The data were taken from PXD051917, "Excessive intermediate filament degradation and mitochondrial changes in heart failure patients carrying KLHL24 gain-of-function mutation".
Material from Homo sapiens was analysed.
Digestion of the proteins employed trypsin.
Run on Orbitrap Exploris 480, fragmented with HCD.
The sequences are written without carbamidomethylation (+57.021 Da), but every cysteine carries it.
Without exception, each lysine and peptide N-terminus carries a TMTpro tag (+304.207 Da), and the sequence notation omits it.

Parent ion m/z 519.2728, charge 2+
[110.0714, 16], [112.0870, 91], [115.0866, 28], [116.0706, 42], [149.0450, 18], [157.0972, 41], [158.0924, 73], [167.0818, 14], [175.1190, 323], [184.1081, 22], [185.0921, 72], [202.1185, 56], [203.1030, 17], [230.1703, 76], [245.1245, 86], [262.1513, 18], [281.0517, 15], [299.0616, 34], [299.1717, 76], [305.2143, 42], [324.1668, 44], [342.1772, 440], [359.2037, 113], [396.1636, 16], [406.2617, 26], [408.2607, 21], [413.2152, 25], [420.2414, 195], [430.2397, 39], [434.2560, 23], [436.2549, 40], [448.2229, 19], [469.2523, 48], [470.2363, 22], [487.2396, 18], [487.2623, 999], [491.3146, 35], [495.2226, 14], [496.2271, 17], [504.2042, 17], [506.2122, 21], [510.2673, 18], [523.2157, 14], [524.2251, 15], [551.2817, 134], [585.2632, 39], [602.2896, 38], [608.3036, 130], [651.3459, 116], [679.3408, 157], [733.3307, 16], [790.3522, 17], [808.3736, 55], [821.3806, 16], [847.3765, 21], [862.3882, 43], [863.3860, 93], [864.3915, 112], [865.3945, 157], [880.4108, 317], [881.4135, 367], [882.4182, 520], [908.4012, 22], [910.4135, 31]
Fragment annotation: {"y1 +R": 175.12, "y2 +S": 262.15, "y3 +P": 359.20, "y4 +A": 430.24, "y5 +G": 487.26, "y6 +D": 602.29, "b1 +M": 436.25, "b2 +D": 551.28, "b3 +G": 608.30, "b4 +A": 679.34, "y1-NH3": 158.09, "y2-NH3": 245.12, "y3-NH3": 342.18, "y4-NH3": 413.22, "y5-H2O": 469.25, "y5-NH3": 470.24, "y6-NH3": 585.26, "a1": 408.26, "a4": 651.35, "precursor-H2O²⁺": 510.27, "int PS-CO": 157.10, "int PS-H2O": 167.08, "int PS": 185.09, "immonium R-NH3": 112.09, "intact tag": 305.21}
Best candidate: MDGAPSR (very strong)
Elemental formula: C36[13C]7H73N11[15N]2O14S; Theoretical neutral mass: 1036.5296 Da; Bond coverage: 6 of 6; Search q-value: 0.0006; Observed mass: 1036.531 Da